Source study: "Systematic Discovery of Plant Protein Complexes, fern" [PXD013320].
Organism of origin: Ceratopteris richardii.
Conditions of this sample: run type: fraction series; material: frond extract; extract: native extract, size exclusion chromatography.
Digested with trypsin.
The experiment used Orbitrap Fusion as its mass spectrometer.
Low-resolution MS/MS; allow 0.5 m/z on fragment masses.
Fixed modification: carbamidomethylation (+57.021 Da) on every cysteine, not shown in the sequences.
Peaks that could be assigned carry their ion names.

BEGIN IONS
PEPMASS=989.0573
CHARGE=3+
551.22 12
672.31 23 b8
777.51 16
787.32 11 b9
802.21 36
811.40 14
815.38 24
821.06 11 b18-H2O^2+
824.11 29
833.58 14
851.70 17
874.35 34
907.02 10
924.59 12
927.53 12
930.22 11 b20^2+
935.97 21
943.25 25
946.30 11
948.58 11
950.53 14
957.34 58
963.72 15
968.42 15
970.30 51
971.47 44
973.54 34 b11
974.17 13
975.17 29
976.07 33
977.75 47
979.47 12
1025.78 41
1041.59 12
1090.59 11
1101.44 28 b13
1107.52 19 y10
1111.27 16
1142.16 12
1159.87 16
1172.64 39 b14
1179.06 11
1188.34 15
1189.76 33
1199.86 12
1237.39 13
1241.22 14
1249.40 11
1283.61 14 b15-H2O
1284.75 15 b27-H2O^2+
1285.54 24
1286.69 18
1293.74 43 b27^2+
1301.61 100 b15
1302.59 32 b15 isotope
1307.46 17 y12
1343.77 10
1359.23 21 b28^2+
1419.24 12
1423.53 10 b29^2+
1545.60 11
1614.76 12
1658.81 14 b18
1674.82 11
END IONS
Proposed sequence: SAAEGAGQDDAGAAEPMEAENPNSEDAMET
How sure: 90%
Competing matches: none found
Modifications: none
Elemental formula: C115H177N33O55S2
Calculated monoisotopic mass: 2964.1509 Da
Precursor mass error: -0.3 ppm
Explained intensity: 32%
Backbone bonds with an ion: 11 of 29
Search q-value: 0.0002
Source protein: Heat shock 70 kDa protein 14 (KP509_02G028700, A0A8T2V7T7)
Precursor neutral mass: 2964.150 Da
Residues the ladder does not order: S1-Q8, D10-A11, G12-A13, P16-E18, A19-E20, N21-A27